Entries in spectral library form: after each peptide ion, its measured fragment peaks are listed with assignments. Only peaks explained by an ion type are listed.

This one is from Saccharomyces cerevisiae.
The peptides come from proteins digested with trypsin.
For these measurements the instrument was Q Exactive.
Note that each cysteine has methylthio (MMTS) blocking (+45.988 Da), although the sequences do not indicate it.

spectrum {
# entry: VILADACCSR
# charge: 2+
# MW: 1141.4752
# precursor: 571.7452
mz|relative abundance|annotation
86.097|100|imm. L/I
175.119|4|y(1)
185.165|57|a(2)
213.159|35|b(2)
560.146|3|y(4)
631.180|20|y(5)
746.210|20|y(6)
817.244|23|y(7)
930.328|41|y(8)
}
Probability correct: 0.99